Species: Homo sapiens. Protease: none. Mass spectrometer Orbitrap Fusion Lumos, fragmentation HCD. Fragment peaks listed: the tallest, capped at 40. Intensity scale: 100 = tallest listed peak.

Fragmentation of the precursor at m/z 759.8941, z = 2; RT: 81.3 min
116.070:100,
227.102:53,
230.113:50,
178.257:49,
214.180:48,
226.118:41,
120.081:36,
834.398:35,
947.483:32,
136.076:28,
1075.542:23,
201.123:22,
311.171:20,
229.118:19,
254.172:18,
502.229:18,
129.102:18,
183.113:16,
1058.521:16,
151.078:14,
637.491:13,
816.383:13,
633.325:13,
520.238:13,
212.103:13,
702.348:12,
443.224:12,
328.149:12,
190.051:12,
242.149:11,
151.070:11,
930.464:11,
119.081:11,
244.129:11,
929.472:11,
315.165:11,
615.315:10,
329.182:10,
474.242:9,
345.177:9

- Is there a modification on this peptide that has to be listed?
  No, there is none to report.

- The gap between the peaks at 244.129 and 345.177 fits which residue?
  The residue matching the gap of 101.048 is threonine (T), residue mass 101.048.

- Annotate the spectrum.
  116.070 y1, 120.081 immonium F, 201.123 a2, 212.103 int TQ-H2O, 226.118 y2-H2O, 227.102 y2-NH3, 229.118 b2, 230.113 int TQ, 242.149 int LQ, 244.129 y2, 311.171 int QVT-H2O, 315.165 int LSN, 328.149 y3-NH3, 329.182 int QVT, 345.177 y3, 443.224 int SNLQ, 502.229 b5-H2O, 520.238 b5, 615.315 b6-H2O, 633.325 b6, 702.348 b7-H2O, 816.383 b8-H2O, 834.398 b8, 929.472 b9-H2O, 930.464 b9-NH3, 947.483 b9, 1058.521 b10-NH3, 1075.542 b10

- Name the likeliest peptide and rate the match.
  LDFGSLSNLQVTQP (confidence 99%)

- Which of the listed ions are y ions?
  y1, y2 and y3.

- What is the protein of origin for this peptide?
  Small ribosomal subunit protein eS17 (RPS17, P08708), residues 109 to 122.

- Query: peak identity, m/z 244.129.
  The ion y2 accounts for m/z 244.129: the last 2 residues (QP), charge 1+.